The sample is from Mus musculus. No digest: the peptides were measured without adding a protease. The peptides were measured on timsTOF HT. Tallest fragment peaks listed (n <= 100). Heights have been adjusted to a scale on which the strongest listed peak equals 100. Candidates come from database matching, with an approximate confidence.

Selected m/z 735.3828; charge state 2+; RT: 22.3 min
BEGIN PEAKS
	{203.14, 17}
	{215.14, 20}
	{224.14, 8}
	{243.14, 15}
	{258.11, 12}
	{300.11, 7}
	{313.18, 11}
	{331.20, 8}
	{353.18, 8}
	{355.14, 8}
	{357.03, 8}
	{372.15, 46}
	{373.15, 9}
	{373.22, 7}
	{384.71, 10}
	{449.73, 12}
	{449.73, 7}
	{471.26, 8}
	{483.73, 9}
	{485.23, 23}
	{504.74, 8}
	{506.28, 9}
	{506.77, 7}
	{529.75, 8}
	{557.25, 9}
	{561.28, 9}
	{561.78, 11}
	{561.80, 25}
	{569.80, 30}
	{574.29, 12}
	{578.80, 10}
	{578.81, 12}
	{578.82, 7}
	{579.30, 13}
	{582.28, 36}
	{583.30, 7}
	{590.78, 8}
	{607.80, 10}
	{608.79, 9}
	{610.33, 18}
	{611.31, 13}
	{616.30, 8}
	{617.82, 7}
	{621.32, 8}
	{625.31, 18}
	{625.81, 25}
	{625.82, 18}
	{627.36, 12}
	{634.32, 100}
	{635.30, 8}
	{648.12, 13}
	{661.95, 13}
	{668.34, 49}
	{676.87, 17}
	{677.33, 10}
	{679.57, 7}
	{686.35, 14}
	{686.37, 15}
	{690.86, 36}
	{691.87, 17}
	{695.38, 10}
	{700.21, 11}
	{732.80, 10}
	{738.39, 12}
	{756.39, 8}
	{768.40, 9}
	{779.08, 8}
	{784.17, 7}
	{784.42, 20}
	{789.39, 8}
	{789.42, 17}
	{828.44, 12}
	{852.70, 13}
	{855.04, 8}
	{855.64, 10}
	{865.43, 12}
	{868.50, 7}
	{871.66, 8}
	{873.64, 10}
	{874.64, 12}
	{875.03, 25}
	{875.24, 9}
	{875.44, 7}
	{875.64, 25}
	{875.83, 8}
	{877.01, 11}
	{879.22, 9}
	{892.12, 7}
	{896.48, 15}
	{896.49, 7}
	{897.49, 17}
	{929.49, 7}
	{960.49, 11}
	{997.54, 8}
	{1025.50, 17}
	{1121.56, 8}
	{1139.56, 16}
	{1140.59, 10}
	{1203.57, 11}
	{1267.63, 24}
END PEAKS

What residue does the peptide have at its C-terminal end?
Residue: alanine (A).

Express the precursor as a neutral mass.
1468.751 Da [(m/z − 1.00728) × 2].

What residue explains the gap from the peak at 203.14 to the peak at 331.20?
Here the gap is 128.06, a match for glutamine (Q) with its residue mass of 128.06.

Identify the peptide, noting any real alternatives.
- ELSAERPLNEQIA [very high]

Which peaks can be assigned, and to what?
  203.14 y2
  215.14 a2
  243.14 b2
  313.18 y3-18
  331.20 y3
  372.15 NEQ internal
  485.23 LNEQ internal
  557.25 y5-17
  561.28 b10-18^2
  561.78 b10-17^2
  561.80 y10-18^2
  574.29 y5
  582.28 PLNEQ internal
  625.31 b11-18^2
  625.81 b11-17^2
  634.32 b11^2
  668.34 b6-18
  686.35 b6
  690.86 b12^2
  784.42 y7
  896.48 b8
  1121.56 b10-18
  1139.56 b10
  1140.59 y10
  1267.63 b11

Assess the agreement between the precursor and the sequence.
Computed m/z 735.3834, giving -0.8 ppm error.